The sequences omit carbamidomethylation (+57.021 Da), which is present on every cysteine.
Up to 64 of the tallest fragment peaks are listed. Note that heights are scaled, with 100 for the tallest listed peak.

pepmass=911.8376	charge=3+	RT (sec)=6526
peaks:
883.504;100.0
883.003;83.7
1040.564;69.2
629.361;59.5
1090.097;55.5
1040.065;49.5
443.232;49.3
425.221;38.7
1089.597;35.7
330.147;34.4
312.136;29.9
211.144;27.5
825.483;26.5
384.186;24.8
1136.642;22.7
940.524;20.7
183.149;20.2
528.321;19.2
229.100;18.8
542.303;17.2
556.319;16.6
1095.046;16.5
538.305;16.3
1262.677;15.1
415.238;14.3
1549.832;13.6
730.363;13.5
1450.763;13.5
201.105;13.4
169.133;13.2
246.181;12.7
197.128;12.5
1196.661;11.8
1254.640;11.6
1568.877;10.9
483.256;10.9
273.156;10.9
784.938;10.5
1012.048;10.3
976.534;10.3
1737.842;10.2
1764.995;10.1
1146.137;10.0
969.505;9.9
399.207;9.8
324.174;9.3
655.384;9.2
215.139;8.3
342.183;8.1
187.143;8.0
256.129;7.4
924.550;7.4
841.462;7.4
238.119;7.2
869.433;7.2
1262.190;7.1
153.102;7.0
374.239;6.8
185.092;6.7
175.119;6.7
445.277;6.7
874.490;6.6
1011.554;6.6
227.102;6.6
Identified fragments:
ion	m/z
y2 +VK	246.181
y3 +Q	374.239
y4 +A	445.277
y6 +PS	629.361
y8 +PV	825.483
y9 +V	924.550
y14	1568.877
y14 2+	784.938
y16 +PV	1764.995
y16 2+	883.003
y17 2+ +D	940.524
y19 2+ +AA	1011.554
y20 2+ +G	1040.065
y21 2+ +V	1089.597
y22 2+ +I	1146.137
y23 2+ +T	1196.661
y24 2+ +M	1262.190
b2 +LP	211.144
b3 +M	342.183
b4 +T	443.232
b5 +I	556.319
b6 +V	655.384
b10	969.505
b13 +PVP	1262.677
y16-NH3 2+	874.490
b3-H2O	324.174
b4-H2O	425.221
b5-H2O	538.305
a2	183.149
a4	415.238
a5	528.321
internal-PV-CO	169.133
internal-PS	185.092
internal-TI-CO	187.143
internal-PV	197.128
internal-PM-CO	201.105
internal-TI	215.139
internal-PM	229.100
internal-PSA-H2O	238.119
internal-PSA	256.129
internal-PMT-H2O	312.136
internal-PMT	330.147
internal-PSAQ	384.186
internal-PSAQV	483.256
internal-PMTIV	542.303
y16 2+ M+1	883.504
y19 2+ M+1	1012.048
y20 2+ M+1	1040.564
y21 2+ M+1	1090.097
Leading candidate: LPMTIVGAADPVPVRYEVPVPSAQVK
Reliability: 99%
Modified residues: none
Formula: C125H205N31O35S
Intensity explained: 87%
Bonds covered: 16 of 25
Source protein: 3-phosphoshikimate 1-carboxyvinyltransferase (aroA, Q5LLK7)
Taxon: Ruegeria pomeroyi
Observed mass: 2732.491 Da
Residues whose order the peaks leave open: L1-P2, P11-V12, V14-E17, P19-V20, P21-S22, V25-K26

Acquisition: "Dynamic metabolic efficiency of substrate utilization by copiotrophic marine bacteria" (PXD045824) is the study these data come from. Organisms in this study: Alteromonas macleodii and Ruegeria pomeroyi DSS-3. Protein extracts, tryptic digest; trap and C18 Reprosil-Gold nanoLC column, 190 min formic acid/acetonitrile gradient; Orbitrap Fusion, orbitrap MS1 at 240000 resolution, data-dependent ion-trap MS/MS, label-free. The digesting enzyme was trypsin. Acquisition instrument: Orbitrap Fusion.